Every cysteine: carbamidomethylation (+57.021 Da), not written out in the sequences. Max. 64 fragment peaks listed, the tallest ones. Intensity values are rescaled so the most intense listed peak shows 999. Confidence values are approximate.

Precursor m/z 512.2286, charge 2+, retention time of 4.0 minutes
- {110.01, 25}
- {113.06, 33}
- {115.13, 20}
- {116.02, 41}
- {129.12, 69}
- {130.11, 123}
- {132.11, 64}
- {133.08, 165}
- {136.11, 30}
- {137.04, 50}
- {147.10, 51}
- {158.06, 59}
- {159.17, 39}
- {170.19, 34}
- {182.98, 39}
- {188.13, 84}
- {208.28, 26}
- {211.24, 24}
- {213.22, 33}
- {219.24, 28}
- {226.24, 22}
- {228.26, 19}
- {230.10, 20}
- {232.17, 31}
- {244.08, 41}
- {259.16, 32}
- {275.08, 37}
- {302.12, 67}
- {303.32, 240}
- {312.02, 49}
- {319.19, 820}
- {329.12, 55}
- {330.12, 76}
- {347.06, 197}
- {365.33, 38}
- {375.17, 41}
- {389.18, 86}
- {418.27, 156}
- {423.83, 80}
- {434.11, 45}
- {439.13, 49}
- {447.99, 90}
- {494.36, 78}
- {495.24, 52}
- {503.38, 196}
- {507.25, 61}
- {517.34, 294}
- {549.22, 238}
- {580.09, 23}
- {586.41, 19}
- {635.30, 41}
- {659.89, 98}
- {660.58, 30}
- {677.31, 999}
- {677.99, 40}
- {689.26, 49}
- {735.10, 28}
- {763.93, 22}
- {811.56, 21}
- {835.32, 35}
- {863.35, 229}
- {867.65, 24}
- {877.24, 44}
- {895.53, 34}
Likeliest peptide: CWCVDRK
Est. probability: 0.99
Formula: C42H66N14O12S2
Theoretical neutral mass: 1022.4426 Da
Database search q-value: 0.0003
Observed mass: 1022.443 Da
Order not fixed by the main ion series: none
Fragment annotation:
y1 147.10
y2 303.32
y3 418.27
y4 517.34
y5 677.31
y6 863.35
b2 347.06
b3 507.25
b6 877.24
y1-H2O 129.12
y1-NH3 130.11
b2-H2O 329.12
a1 133.08
a2 319.19
precursor-H2O²⁺ 503.38

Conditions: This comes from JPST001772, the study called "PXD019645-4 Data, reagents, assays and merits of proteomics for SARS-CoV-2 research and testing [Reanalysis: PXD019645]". Cleavage enzyme: trypsin. Instrument of acquisition: Orbitrap Fusion Lumos. Fragment m/z values are accurate only to about 0.5.